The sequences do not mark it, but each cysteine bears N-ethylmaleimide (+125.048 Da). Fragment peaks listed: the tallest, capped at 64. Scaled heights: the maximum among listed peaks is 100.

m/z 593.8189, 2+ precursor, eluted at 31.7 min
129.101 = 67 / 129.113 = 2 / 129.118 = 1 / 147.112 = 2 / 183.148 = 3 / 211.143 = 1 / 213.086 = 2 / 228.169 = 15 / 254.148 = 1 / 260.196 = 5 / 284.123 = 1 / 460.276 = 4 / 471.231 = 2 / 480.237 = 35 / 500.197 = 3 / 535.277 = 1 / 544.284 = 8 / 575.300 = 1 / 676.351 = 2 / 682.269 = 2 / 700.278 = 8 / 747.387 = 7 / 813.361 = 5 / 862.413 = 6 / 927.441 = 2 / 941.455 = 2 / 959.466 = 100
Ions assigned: 129.101 (y1-H2O), 147.112 (y1), 211.143 (b2-NH3), 213.086 (int. PD), 228.169 (b2), 260.196 (y2), 284.123 (int. PDA), 460.276 (y4), 471.231 (y9-H2O^2), 480.237 (y9^2), 500.197 (int. PDATD), 535.277 (y10-H2O^2), 544.284 (y10^2), 575.300 (y5), 676.351 (y6), 747.387 (y7), 862.413 (y8), 927.441 (b9), 941.455 (y9-H2O), 959.466 (y9)
Best candidate: VKPDATDAEIK
P(correct): 99%
Alternative assignments: -
Calculated monoisotopic mass: 1185.6241 Da; Precursor error: -0.7 ppm; Matched intensity: 93%; Backbone bonds with an ion: 9 of 10; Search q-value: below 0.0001; Specificity: one end was not made by the enzyme

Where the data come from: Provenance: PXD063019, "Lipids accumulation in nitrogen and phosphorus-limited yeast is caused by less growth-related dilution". Species listed for the study: Yarrowia lipolytica and Rhodotorula toruloides. Sample details: strain: IFO0880; material: cells; method: label-free data-dependent acquisition, Orbitrap Fusion Lumos. The digestion used trypsin. MS2 fragmentation method: HCD.